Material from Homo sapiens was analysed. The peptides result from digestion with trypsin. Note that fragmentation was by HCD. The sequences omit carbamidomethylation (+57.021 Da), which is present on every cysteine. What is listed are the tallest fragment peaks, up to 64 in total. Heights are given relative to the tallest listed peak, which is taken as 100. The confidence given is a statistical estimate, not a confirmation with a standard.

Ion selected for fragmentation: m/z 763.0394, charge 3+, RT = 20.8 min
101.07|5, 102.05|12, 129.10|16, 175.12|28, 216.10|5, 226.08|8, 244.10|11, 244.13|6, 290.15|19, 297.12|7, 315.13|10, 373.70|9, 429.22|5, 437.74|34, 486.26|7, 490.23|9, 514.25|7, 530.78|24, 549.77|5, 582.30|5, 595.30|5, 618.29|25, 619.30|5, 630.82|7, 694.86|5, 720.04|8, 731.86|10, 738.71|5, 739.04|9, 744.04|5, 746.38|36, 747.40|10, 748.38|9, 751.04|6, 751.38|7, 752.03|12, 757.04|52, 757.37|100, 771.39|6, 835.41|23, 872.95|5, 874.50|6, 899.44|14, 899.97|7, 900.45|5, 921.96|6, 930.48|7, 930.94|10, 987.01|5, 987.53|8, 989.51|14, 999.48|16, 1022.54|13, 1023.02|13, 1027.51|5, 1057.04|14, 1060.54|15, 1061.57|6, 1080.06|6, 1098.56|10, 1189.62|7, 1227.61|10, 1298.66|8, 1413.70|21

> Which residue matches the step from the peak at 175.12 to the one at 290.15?
Taking the difference yields 115.03, in agreement with aspartate (D), residue mass 115.03.

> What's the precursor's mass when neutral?
Taking the proton mass 1.00728 off the m/z and then multiplying by 3 gives 2286.096 Da.

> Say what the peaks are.
101.07 immonium Q; 102.05 a1; 175.12 y1; 216.10 a2; 226.08 b2-H2O; 244.10 b2; 244.13 internal DK; 290.15 y2; 297.12 b3-H2O; 315.13 b3; 373.70 y6²⁺; 429.22 y7-NH3²⁺; 437.74 y7²⁺; 486.26 y8-H2O²⁺; 490.23 y4; 514.25 b9²⁺; 530.78 y9²⁺; 549.77 b10²⁺; 595.30 y10²⁺; 618.29 y5; 630.82 y11²⁺; 694.86 y12²⁺; 746.38 y6; 757.04 prec-H2O³⁺; 757.37 prec-NH3³⁺; 835.41 b15²⁺; 872.95 y15²⁺; 899.44 b8; 989.51 y8; 999.48 b18²⁺; 1060.54 y9

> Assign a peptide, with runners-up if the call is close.
ENAIDRAEQAEADKKQAEDR
Estimated probability: 0.99

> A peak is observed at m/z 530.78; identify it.
The m/z 530.78 peak is y9²⁺, meaning the last 9 residues (ADKKQAEDR), charge 2+.

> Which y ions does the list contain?
y1, y2, y4, y5, y6, y7, y8, y9, y10, y11, y12 and y15.

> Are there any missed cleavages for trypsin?
3 in total, after R6, K14 and K15.